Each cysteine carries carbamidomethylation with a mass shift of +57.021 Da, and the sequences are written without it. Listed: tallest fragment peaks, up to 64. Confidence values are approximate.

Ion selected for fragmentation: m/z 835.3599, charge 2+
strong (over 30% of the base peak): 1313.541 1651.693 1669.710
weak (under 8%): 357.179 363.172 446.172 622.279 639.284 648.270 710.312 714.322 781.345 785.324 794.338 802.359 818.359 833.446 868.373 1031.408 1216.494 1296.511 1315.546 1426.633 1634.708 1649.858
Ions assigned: 710.312 = y6 | 781.345 = y7 | 868.373 = y8 | 1031.408 = y9 | 1216.494 = y11 | 1313.541 = y12 | 1426.633 = y13 | 357.179 = b3 | 1296.511 = y12-NH3 | 648.270 = y12-H2O++ | 622.279 = b6-NH3 | 785.324 = b7-NH3 | 1669.710 = precursor | 446.172 = int PNAM(diox)
Rank 1: QDLPNAM(diox)SAAEM(ox)TDK
ID confidence: 0.90
Formula: C65H108N18O29S2
Calculated mass: 1668.6971 Da
Backbone bonds with an ion: 7 of 14
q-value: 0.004

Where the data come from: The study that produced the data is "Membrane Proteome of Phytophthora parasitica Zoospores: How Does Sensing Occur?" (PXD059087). The specimen is from Phytophthora nicotianae. The sample: material: zoospore flagella membrane fraction; time: zoospore stage; medium: V8 liquid medium, then 2% water agar for 7 days, zoospores released in water; extract: membrane-enriched (Mem-PER), SDS-PAGE gel band in-gel tryptic digest. The protease used was trypsin. Run on timsTOF Pro.